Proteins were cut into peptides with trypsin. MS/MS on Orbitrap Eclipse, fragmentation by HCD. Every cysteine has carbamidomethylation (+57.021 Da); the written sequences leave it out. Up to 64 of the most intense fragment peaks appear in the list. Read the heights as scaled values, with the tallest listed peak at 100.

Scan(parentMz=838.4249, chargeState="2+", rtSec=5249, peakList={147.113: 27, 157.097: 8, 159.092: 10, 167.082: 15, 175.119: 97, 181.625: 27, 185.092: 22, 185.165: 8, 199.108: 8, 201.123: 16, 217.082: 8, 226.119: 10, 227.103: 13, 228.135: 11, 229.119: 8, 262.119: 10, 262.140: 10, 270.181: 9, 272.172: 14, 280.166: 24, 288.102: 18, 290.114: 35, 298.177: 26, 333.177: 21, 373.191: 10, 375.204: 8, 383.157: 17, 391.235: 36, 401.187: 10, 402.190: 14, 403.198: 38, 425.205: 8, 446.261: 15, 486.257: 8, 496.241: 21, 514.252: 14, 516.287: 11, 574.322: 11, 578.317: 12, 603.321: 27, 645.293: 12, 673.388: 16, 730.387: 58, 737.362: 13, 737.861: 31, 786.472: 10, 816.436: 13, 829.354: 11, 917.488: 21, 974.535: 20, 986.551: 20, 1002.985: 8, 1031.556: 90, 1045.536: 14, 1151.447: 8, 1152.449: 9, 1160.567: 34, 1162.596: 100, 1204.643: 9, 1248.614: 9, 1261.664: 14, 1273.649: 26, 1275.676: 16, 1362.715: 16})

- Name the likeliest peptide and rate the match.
    TDPSIMGGMIVQIGEK | 99%

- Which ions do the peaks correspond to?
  {"1162.596": "y11", "1031.556": "y10", "730.387": "y14^2", "147.113": "y1", "298.177": "int PSI", "280.166": "int PSI-18", "333.177": "y3", "496.241": "b5-18", "974.535": "y9", "383.157": "b4-18", "1275.676": "y12", "673.388": "y6", "1362.715": "y13", "446.261": "y4", "514.252": "b5", "645.293": "b6", "516.287": "y10^2", "574.322": "y5", "786.472": "y7", "217.082": "b2", "486.257": "a5"}

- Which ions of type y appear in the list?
  y1, y3, y4, y5, y6, y7, y9, y10, y11, y12, y13 and y14.

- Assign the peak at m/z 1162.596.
  The peak at m/z 1162.596 is y11: the last 11 residues (MGGMIVQIGEK), charge 1+.

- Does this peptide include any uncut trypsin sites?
  Missed sites: 0.

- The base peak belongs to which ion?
  For m/z 1162.596, the assignment is y11: the last 11 residues (MGGMIVQIGEK), charge 1+.